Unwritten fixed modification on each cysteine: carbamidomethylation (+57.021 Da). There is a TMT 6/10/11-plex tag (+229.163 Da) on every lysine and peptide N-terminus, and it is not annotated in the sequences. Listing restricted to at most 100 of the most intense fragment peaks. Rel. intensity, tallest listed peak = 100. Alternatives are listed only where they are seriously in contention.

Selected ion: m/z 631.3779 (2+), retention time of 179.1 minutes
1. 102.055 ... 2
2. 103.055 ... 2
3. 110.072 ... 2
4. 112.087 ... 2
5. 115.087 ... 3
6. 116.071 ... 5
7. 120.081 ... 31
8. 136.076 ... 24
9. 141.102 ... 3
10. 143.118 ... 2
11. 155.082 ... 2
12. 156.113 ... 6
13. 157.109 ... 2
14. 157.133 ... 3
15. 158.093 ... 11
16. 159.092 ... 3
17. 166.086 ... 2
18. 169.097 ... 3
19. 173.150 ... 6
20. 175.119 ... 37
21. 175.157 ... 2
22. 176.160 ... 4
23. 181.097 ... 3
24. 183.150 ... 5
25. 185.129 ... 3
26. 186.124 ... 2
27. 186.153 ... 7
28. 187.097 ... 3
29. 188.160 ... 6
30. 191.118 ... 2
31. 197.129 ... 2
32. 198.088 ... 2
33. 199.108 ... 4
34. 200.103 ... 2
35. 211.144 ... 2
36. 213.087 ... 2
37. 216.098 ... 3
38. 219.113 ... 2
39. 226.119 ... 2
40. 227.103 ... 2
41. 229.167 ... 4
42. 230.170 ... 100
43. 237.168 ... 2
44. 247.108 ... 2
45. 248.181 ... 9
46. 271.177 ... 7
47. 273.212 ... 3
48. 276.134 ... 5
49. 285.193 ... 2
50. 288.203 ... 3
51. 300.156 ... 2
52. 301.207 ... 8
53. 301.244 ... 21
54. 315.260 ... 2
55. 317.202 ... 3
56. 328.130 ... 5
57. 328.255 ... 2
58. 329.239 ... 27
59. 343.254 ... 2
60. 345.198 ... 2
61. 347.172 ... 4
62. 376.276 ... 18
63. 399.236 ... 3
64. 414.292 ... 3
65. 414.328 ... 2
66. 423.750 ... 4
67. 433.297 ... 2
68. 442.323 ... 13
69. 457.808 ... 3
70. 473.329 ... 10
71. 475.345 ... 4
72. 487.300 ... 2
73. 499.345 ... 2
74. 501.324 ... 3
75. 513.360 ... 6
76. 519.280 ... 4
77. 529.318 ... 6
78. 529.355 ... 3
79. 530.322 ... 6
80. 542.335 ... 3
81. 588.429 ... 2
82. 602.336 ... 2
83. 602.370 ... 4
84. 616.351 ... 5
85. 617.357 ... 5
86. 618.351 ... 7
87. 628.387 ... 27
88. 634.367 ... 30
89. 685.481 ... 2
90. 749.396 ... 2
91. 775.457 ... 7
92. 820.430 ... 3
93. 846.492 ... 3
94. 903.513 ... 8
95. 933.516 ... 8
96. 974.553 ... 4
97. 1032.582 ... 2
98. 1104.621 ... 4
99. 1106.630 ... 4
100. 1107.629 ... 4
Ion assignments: 112.09 -> immonium R-NH3 | 120.08 -> immonium F | 157.11 -> y1-H2O | 158.09 -> y1-NH3 | 175.12 -> y1 | 200.10 -> AGA internal | 230.17 -> tag ion | 271.18 -> y2-NH3 | 276.13 -> FAG internal | 288.20 -> y2 | 300.16 -> LAD internal | 301.24 -> a1 | 329.24 -> b1 | 347.17 -> FAGA internal | 399.24 -> y4-NH3 | 414.33 -> a2 | 442.32 -> b2 | 487.30 -> y5 | 513.36 -> b3 | 628.39 -> b4 | 634.37 -> y6 | 749.40 -> y7 | 775.46 -> b5 | 820.43 -> y8 | 846.49 -> b6 | 903.51 -> b7 | 933.52 -> y9 | 974.55 -> b8
Proposed peptides: {"VLADFAGAIR": "almost certain, 99%"}
PTMs: only the fixed ones
Calculated mass: 1260.7393 Da
Error: +1.5 ppm
Backbone bonds with an ion: 9 of 9
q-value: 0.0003
Neutral mass: 1260.741 Da

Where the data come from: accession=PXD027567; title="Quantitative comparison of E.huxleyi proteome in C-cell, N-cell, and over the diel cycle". Sample from Emiliania huxleyi. The proteins underwent trypsin digestion. Spectra from Q Exactive HF, fragmentation method HCD.